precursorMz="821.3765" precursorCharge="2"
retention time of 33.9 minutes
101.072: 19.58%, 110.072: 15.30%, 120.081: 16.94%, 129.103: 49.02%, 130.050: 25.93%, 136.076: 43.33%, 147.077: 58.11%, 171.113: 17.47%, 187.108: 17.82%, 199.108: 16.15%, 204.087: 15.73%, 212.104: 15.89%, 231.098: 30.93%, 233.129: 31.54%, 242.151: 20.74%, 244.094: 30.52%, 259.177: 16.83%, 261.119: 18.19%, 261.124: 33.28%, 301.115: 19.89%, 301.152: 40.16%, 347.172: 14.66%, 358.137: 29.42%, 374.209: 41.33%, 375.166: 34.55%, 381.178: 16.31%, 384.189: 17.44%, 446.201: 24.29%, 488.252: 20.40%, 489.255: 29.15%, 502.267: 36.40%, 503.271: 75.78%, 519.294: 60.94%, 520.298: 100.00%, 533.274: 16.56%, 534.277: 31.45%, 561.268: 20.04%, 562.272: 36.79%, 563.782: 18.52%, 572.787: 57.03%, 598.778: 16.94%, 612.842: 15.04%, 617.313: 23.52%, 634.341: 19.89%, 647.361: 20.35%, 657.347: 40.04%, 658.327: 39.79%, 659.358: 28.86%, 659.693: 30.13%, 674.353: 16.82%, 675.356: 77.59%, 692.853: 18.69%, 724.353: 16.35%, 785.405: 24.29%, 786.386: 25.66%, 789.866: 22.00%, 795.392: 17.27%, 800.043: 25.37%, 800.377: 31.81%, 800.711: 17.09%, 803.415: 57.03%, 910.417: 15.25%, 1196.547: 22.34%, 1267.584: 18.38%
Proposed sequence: TPPGEELADSQAAGGNQ (0.99)
Mass error: +6.5 ppm
Explained intensity: 20%
Neutral mass: 1640.738 Da
Order not shown by the fragments: T1-P2, P3-L7, S10-A12
Interpreted peaks: imm(Q) 101.072, y1-17 130.050, y1 147.077, a2 171.113, b2 199.108, y2-17 244.094, y2 261.119, y3-17 301.115, y4-17 358.137, y4 375.166, y5 446.201, b7 724.353, b8 795.392, b9 910.417, b12 1196.547, b13 1267.584

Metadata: Sample origin: Mus musculus. Sample conditions: material: brain; strain: C57BL/KS; genotype: Lepr db/+; health: lean control; time: age 15 weeks. Measurement was carried out with no protease digestion. The experiment used HCD for fragmentation.